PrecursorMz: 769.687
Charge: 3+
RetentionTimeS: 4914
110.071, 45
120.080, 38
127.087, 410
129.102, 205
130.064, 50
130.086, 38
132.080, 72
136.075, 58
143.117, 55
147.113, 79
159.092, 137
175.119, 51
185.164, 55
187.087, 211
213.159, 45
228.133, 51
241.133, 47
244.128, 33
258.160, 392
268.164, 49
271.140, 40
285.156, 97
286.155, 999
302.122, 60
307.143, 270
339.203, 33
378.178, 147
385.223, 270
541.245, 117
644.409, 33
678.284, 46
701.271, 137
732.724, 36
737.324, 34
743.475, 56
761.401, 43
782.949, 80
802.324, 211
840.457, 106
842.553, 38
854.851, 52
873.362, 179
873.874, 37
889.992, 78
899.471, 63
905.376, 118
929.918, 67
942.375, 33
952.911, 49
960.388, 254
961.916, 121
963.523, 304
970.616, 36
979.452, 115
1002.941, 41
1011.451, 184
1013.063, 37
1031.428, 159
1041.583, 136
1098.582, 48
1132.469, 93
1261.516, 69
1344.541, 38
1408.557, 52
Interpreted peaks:
| m/z | ion |
|---|---|
| 129.102 | y1-H2O |
| 130.086 | y1-NH3 |
| 136.075 | immonium Y |
| 147.113 | y1 |
| 159.092 | immonium W |
| 185.164 | int. VL-CO |
| 213.159 | int. VL |
| 244.128 | int. DK |
| 258.160 | a2 |
| 286.155 | b2 |
| 307.143 | y2 |
| 378.178 | y3 |
| 385.223 | b3 |
| 541.245 | y4 |
| 701.271 | y5 |
| 802.324 | y6 |
| 854.851 | y15^2 |
| 873.362 | y7 |
| 905.376 | y16^2 |
| 929.918 | y17-CH4SO^2 |
| 942.375 | y8-H2O |
| 952.911 | y17-H2O^2 |
| 960.388 | y8 |
| 961.916 | y17^2 |
| 979.452 | y18-CH4SO^2 |
| 1002.941 | y18-NH3^2 |
| 1011.451 | y18^2 |
| 1031.428 | y9 |
| 1132.469 | y10 |
| 1261.516 | y11 |
| 1408.557 | y12 |
Shortlist: {"VWVLTGDKM(+15.99)ETASATC(+57.02)YAC(+57.02)K": 0.99}
Elemental formula: C98H155N25O33S3
Explained intensity: 65%

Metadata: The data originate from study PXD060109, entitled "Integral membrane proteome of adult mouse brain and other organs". The material is from Mus musculus. Conditions of this sample: genotype: wild type; material: kidney; extract: integral membrane fraction (carbonate-extracted); time: adult. The sample was digested using trypsin.